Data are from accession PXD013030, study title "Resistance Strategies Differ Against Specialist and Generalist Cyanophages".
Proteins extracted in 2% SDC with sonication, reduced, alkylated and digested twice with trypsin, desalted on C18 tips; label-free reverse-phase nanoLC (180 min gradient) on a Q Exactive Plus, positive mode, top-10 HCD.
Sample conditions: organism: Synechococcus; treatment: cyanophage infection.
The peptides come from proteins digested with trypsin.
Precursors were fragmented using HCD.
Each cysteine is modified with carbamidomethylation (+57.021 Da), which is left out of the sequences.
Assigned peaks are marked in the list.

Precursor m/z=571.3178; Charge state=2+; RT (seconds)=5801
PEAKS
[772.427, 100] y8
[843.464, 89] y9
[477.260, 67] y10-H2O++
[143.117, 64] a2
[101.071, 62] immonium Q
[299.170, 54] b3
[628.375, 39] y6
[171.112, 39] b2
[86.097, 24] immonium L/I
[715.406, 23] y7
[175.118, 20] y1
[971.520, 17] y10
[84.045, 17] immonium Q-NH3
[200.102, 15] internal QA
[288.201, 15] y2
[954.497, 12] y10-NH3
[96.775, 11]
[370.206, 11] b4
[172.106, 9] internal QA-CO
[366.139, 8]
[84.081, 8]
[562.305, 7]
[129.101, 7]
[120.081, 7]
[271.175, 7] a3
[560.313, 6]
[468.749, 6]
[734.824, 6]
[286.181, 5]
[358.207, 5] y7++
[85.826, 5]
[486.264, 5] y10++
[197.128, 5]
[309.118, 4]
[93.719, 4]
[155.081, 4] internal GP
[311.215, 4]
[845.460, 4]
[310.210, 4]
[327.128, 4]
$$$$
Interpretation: GIQAGSGPSVIR (confidence 99%)
Mods: none | Formula: C48H84N16O16 | Theoretical neutral mass: 1140.6251 Da | Share of listed intensity explained: 87% | Cleavage: one end was not made by the enzyme | Order taken from the database: G1-I2, G7-V10